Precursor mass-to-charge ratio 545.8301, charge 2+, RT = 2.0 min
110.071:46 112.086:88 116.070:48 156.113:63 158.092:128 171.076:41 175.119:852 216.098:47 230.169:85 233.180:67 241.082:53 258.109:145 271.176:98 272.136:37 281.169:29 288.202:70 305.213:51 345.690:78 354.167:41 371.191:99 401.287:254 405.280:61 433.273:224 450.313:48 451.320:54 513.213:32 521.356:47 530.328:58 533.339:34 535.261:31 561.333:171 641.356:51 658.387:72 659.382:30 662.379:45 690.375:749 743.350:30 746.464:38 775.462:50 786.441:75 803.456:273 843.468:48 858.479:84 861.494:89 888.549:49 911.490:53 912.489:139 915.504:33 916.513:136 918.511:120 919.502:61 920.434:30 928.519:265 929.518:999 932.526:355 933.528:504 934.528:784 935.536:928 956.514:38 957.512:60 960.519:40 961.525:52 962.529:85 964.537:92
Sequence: [TMTpro]-GAQELLR 0.85; alternatively [TMTpro]-GAQELIR 0.10
PTMs: a TMTpro tag on the N-terminus | Formula: C41[13C]7H84N12[15N]2O14 | Calculated monoisotopic mass: 1089.6467 Da | Backbone bonds with an ion: 5 of 6 | Precursor neutral mass: 1089.646 Da | Stretches of unproven order: G1-A2
Peak annotations for the leading candidate: y1 175.12; b4 690.38; b5 803.46; y3 401.29; b2 433.27; b3 561.33; y1-NH3 158.09; int. QEL 371.19; y2-NH3 271.18; imm R-NH3 112.09; y5 658.39; y2 288.20; a2 405.28; y4 530.33; y5-NH3 641.36; whole tag 305.21; a5 775.46; a4 662.38; a3 533.34

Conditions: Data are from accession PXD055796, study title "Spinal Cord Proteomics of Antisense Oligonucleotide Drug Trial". The sample was obtained from Homo sapiens. Sample conditions: run type: fraction series; material: spinal cord tissue; extract: high-pH reversed-phase peptide fraction; fraction: 58. Digestion: trypsin. Run on Orbitrap Astral, fragmented with HCD.